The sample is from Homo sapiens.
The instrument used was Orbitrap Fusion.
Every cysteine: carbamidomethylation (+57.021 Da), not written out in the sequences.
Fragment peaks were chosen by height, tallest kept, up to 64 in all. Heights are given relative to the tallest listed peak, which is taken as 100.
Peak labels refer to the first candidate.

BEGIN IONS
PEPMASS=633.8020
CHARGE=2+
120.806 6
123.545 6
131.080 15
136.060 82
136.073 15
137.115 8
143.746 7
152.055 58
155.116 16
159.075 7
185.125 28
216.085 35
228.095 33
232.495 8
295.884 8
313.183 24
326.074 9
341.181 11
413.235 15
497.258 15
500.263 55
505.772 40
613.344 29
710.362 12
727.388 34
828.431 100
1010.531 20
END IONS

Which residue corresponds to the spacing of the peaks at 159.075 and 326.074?
Subtraction gives 166.999, which matches the residue mass of serine (S) with phosphorylation (166.998).

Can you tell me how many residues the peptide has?
The peptide is 11 residues long.

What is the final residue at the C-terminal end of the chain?
Arginine (R).

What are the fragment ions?
131.080 -> a2; 159.075 -> b2; 185.125 -> y1; 228.095 -> b3-H3PO4; 326.074 -> b3; 341.181 -> b4-H3PO4; 413.235 -> y3; 500.263 -> y4; 505.772 -> y9-H3PO4++; 613.344 -> y5; 710.362 -> y6-NH3; 727.388 -> y6; 828.431 -> y7; 1010.531 -> y9-H3PO4

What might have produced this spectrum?
  SAS[+79.9663]ITNLSLDR[+10.0083], probability 99%